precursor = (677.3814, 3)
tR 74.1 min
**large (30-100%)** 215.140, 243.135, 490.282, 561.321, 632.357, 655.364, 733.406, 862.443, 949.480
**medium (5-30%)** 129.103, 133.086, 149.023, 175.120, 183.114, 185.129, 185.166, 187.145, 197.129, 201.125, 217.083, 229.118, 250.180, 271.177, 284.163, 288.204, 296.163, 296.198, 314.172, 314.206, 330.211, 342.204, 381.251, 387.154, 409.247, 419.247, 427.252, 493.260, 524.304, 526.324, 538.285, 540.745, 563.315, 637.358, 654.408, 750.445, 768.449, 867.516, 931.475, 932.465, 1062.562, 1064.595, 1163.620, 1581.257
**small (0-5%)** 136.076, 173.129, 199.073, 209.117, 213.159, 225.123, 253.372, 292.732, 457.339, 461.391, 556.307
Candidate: Q(+0.98)LALEVIVTLSETAAAMLR - high, 99%
PTMs: deamidation on Q1; Calculated monoisotopic mass: 2029.1129 Da; Explained intensity: 86%; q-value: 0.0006; Precursor neutral mass: 2029.122 Da
Peaks accounted for: internal VT-CO 173.129 | y1 175.120 | internal VT-H2O 183.114 | internal LA 185.129 | internal VI-CO 185.166 | internal SE-H2O 199.073 | internal VT 201.125 | internal VI 213.159 | a2 215.140 | internal SE 217.083 | b2-H2O 225.123 | internal EV 229.118 | b2 243.135 | y2-NH3 271.177 | y2 288.204 | b3-H2O 296.163 | internal IVT-H2O 296.198 | b3 314.172 | internal IVT 314.206 | internal LEV 342.204 | b4-H2O 409.247 | y3 419.247 | b4 427.252 | y4 490.282 | b5-H2O 538.285 | b5 556.307 | y5 561.321 | y6 632.357 | b6-H2O 637.358 | b6 655.364 | y7 733.406 | b7-H2O 750.445 | b7 768.449 | y8 862.443 | b8 867.516 | y9-H2O 931.475 | y9-NH3 932.465 | y9 949.480 | y10 1062.562 | y11 1163.620

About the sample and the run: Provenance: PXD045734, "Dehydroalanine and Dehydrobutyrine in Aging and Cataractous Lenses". The sample derives from Homo sapiens. Experimental condition: material: lens fiber cells; extract: urea-insoluble fraction; lens region: inner nucleus. The digestion used trypsin. How were the spectra acquired? On Q Exactive, using HCD.